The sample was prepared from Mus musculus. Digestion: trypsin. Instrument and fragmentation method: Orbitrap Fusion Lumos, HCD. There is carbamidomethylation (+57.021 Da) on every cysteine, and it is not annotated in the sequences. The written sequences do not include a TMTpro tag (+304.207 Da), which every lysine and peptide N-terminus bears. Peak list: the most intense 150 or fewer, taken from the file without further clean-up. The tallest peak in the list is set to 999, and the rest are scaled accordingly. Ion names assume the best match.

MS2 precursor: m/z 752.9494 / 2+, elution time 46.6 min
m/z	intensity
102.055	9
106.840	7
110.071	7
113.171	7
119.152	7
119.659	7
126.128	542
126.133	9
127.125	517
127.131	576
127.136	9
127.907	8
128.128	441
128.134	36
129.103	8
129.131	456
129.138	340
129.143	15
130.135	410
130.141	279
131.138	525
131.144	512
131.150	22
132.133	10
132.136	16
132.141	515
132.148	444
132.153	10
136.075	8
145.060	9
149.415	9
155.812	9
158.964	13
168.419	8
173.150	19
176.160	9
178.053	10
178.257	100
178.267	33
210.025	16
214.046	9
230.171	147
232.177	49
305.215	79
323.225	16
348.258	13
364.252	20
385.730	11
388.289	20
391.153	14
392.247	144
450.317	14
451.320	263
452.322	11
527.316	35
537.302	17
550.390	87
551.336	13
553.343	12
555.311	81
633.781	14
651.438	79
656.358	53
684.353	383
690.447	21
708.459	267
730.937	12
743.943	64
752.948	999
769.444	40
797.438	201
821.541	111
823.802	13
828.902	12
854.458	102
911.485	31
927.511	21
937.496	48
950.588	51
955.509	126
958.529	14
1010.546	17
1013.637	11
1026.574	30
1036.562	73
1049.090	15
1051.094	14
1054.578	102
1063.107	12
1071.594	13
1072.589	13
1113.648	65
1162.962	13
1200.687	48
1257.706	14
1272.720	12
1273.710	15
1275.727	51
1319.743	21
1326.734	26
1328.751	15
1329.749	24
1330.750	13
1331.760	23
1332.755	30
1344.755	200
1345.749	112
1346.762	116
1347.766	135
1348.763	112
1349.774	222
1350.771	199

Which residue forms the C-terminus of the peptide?
K, lysine.

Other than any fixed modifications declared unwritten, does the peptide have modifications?
None.

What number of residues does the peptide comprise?
8 residues in total.

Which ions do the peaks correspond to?
451.32 y1; 550.39 y2; 651.44 y3; 708.46 y4; 821.54 y5; 950.59 y6; 1113.65 y7; 392.25 b1; 555.31 b2; 684.35 b3; 797.44 b4; 854.46 b5; 955.51 b6; 1054.58 b7; 690.45 y4-H2O; 537.30 b2-H2O; 937.50 b6-H2O; 1036.56 b7-H2O; 364.25 a1; 527.32 a2; 656.36 a3; 769.44 a4; 927.51 a6; 1026.57 a7; 743.94 prec-H2O(2+); 752.95 prec(2+); 102.06 imm E; 136.08 imm Y; 305.22 intact tag; 126.13 reporter ion; 126.13 reporter ion; 127.13 reporter ion; 127.13 reporter ion; 127.14 reporter ion; 128.13 reporter ion; 128.13 reporter ion; 129.13 reporter ion; 129.14 reporter ion; 129.14 reporter ion; 130.14 reporter ion; 130.14 reporter ion; 131.14 reporter ion; 131.14 reporter ion; 131.15 reporter ion; 132.13 reporter ion; 132.14 reporter ion; 132.14 reporter ion; 132.15 reporter ion; 132.15 reporter ion; 452.32 y1 iso1

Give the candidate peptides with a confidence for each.
SYEIGTVK
Probability correct: 99%
Other contenders: none in contention